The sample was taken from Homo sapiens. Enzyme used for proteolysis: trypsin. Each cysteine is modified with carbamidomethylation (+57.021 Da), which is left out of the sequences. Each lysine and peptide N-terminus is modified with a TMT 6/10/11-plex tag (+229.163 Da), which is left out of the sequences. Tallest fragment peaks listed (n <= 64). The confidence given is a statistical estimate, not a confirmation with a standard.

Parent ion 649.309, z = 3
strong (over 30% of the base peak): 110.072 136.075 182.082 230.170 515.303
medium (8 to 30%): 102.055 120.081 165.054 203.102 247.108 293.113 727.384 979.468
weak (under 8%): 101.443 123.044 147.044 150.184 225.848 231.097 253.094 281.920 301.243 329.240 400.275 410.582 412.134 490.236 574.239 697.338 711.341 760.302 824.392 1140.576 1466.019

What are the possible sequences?
VADPDHDHTGFLTEY
Confidence in the match: 99%

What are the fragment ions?
182.082 (y1), 329.240 (b1), 400.275 (b2), 515.303 (b3), 727.384 (b5), 979.468 (b7), 490.236 (b7 2+), 711.341 (b11 2+), 293.113 (y2-H2O), 301.243 (a1), 203.102 (int. TE-CO), 231.097 (int. TE), 253.094 (int. DH), 102.055 (imm E), 110.072 (imm H), 120.081 (imm F), 136.075 (imm Y), 230.170 (whole tag)

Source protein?
Mitogen-activated protein kinase 1 (MAPK1, P28482), residues 173 to 187.

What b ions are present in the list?
b1, b2, b3, b5, b7 and b11.